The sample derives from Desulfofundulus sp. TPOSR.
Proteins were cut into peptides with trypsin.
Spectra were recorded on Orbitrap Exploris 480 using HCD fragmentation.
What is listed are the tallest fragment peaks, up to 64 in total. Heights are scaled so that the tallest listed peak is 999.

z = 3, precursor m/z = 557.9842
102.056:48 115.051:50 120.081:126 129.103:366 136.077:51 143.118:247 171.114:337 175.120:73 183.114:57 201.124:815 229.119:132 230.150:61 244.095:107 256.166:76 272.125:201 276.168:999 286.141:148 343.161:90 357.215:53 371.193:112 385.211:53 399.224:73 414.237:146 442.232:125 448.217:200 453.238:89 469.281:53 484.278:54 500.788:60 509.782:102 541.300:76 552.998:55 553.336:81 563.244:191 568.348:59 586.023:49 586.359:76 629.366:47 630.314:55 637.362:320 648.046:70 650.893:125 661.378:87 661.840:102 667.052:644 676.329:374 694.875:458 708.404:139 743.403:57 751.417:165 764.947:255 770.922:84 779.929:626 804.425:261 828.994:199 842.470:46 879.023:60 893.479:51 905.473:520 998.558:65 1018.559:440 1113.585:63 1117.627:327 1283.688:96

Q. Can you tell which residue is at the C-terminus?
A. Arginine, R.

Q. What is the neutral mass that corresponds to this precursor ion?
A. That works out to 1670.931 Da: (m/z − 1.00728) × 3.

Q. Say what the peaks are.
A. [(175.120, "y1 +R"), (276.168, "y2 +T"), (448.217, "y4 +GD"), (563.244, "y5 +D"), (676.329, "y6 +L"), (804.425, "y7 +K"), (905.473, "y8 +T"), (453.238, "y8^2"), (1018.559, "y9 +L"), (509.782, "y9^2"), (1117.627, "y10 +V"), (637.362, "y12^2 +GV"), (694.875, "y13^2 +D"), (751.417, "y14^2 +L"), (779.929, "y15^2 +G"), (171.114, "b2 +LG"), (399.224, "b4 +LD"), (770.922, "y15-H2O^2"), (143.118, "a2"), (201.124, "int(LD-CO)"), (229.119, "int(LD)"), (230.150, "int(TK)"), (256.166, "int(GVV)"), (272.125, "int(DGV)"), (286.141, "int(GLD)"), (343.161, "int(GLDG)"), (357.215, "int(KLD)"), (371.193, "int(DGVV)"), (385.211, "int(LDGV)"), (414.237, "int(KLDG)")]

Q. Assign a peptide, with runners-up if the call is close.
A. LGLDGVVLTKLDGDTR
Conf.: 0.99

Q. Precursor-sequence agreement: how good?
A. The m/z calculates to 557.9807, so the error is +6.3 ppm.

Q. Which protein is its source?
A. Signal recognition particle protein (ffh, A0A6N7IRU8, Desulfofundulus thermobenzoicus), residues 240 to 255; it is shared, with other genes numbering 1.